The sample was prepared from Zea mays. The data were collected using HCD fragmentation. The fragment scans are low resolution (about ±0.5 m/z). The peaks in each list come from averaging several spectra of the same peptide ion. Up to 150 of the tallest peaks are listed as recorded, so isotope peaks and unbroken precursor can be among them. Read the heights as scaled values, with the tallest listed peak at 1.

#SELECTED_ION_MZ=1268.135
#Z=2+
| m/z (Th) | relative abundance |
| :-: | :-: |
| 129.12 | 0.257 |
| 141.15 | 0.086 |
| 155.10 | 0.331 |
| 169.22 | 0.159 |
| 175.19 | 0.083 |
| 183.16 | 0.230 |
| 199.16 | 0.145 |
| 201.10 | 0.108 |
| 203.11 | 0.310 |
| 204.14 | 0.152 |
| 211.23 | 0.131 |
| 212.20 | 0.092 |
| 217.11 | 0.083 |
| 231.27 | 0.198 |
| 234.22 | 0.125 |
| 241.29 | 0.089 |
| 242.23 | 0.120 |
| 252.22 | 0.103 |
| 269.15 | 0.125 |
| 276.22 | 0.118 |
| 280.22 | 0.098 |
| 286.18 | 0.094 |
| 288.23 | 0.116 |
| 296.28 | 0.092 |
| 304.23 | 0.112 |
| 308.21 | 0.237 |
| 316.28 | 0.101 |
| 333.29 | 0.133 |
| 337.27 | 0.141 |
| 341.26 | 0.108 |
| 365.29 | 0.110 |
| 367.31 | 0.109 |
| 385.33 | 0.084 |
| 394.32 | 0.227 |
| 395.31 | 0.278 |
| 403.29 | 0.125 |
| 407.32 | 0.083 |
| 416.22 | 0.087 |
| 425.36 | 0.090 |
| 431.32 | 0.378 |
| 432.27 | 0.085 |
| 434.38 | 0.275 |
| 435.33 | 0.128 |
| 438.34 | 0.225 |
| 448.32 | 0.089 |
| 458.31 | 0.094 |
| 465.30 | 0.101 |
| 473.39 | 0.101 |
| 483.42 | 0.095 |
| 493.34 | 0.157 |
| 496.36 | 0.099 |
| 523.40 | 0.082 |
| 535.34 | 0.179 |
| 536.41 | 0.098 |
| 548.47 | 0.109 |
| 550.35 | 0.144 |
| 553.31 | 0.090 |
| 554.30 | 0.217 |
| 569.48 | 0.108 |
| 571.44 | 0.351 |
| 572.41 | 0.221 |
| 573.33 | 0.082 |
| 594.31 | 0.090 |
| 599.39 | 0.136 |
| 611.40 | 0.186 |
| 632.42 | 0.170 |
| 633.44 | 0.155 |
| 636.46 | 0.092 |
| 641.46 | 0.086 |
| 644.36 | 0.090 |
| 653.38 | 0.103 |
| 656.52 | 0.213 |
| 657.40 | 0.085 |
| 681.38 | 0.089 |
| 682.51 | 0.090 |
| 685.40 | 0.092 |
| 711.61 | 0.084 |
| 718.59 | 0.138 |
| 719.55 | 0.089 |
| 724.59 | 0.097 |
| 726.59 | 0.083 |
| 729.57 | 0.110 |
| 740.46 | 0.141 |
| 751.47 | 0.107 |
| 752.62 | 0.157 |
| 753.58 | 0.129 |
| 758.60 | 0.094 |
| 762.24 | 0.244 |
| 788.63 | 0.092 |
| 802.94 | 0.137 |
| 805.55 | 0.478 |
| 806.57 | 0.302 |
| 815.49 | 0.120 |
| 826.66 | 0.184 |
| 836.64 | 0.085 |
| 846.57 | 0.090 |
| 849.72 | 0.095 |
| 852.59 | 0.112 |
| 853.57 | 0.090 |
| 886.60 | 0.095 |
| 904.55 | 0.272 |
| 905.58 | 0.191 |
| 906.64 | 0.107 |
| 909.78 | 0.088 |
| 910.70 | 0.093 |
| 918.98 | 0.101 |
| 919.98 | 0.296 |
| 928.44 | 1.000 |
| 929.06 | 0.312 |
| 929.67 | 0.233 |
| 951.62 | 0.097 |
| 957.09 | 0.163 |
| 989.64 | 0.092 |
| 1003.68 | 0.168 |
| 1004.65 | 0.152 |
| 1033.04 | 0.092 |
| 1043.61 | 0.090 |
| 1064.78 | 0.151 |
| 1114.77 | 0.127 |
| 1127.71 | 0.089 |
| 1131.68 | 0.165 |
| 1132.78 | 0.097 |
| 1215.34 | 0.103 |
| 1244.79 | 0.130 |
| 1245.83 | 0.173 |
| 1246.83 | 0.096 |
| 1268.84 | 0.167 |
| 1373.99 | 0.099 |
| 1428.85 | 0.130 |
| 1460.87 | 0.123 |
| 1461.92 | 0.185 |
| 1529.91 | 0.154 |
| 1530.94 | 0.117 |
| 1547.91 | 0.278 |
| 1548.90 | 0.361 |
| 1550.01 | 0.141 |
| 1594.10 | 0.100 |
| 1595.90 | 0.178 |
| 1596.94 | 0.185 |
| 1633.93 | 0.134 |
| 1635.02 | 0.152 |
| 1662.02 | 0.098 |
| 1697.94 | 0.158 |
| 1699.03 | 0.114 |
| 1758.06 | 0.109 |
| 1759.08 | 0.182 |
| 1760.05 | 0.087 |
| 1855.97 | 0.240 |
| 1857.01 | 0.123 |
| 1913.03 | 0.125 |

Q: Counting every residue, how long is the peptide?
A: Residues: 23.

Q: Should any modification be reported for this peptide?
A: No, there is none to report.

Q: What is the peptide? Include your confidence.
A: VMFDMGPPISSELQVVSFHTVSK (99%)

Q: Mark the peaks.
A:
y2+: 234.22
y3+: 333.29
y4+: 434.38
y5+: 571.44
y6+: 718.59
y7+: 805.55
y8+: 904.55
y9+: 1003.68
y10+: 1131.68
y11+: 1244.79
y12+: 1373.99
y13+: 1460.87
y14+: 1547.91
y16+: 1758.06
y17++: 928.44
b2+: 231.27
b4+: 493.34
b6+: 681.38
y3-NH3+: 316.28
y8-H2O+: 886.60
y14-H2O+: 1529.91
a2+: 203.11
a4+: 465.30
a6+: 653.38
y7+ isotope: 806.57
y8+ isotope: 905.58
y10+ isotope: 1132.78
y14-H2O+ isotope: 1530.94

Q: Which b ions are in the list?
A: b2, b4 and b6.

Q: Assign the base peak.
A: The ion observed at m/z 928.44 is y17++. It represents the last 17 residues (PPISSELQVVSFHTVSK), charge 2+.

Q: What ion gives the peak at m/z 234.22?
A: The peak at m/z 234.22 is assigned to y2+, which represents the last 2 residues (SK), charge 1+.